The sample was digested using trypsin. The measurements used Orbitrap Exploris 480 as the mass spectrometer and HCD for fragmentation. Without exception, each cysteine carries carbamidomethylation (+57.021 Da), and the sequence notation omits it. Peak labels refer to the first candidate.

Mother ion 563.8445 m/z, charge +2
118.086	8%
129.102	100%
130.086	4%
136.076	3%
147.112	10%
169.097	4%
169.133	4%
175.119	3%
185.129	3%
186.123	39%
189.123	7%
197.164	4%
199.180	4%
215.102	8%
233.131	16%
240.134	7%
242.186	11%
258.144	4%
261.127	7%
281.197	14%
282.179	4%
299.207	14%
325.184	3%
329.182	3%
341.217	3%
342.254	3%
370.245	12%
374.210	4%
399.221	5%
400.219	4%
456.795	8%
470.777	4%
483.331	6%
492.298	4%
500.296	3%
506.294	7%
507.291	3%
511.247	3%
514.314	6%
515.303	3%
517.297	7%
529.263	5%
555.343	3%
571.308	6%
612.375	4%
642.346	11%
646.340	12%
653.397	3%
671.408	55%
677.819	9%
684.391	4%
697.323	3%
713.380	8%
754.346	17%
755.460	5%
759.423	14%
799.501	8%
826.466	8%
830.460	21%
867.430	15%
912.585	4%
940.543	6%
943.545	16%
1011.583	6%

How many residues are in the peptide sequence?
Residue count: 10.

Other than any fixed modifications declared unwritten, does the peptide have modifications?
No reportable modification.

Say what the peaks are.
129.102: y_1-H2O; 671.408: y_6; 147.112: y_1; 456.795: y_8^2; 215.102: b_2; 799.501: y_7; 514.314: y_9^2; 130.086: y_1-NH3; 912.585: y_8; 653.397: y_6-H2O

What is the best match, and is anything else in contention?
1) VDLKPVQTVK (confidence 99%)
Probably co-isolated: GKLAIEKEAAV (2+, m/z 564.83): 118.086: y_1; 186.123: b_2; 189.123: y_2; 299.207: b_3; 370.245: b_4; 483.331: b_5; 517.297: y_5; 646.340: y_6; 759.423: y_7; 830.460: y_8; 940.543: b_9; 943.545: y_9; 1011.583: b_10